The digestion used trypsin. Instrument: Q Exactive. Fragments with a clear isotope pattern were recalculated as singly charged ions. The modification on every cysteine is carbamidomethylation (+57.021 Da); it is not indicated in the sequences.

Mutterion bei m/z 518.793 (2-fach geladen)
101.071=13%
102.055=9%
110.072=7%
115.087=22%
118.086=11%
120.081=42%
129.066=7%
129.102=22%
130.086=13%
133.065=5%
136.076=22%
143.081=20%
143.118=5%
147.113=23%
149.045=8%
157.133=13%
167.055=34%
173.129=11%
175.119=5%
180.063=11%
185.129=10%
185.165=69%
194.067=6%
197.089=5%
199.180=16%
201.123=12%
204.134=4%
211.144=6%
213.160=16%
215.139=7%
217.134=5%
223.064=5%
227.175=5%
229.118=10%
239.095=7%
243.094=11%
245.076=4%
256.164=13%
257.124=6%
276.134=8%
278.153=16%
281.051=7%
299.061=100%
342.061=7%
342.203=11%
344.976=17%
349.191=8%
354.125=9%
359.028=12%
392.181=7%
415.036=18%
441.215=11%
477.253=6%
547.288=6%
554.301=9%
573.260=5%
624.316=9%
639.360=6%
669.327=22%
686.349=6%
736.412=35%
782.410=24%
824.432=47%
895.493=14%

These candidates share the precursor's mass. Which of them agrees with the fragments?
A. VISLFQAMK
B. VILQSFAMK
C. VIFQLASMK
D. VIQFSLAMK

VISLFQAMK (A). Matched b and y ion counts: 7 for A, 5 for B, 4 for C and 5 for D.

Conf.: high, 90%
Ion assignments: 147.113 -> y(1)+ | 278.153 -> y(2)+ | 349.191 -> y(3)+ | 477.253 -> y(4)+ | 624.316 -> y(5)+ | 824.432 -> y(7)+ | 213.160 -> b(2)+ | 129.102 -> y(1)-H2O+ | 130.086 -> y(1)-NH3+ | 185.165 -> a(2)+ | 101.071 -> imm. Q | 120.081 -> imm. F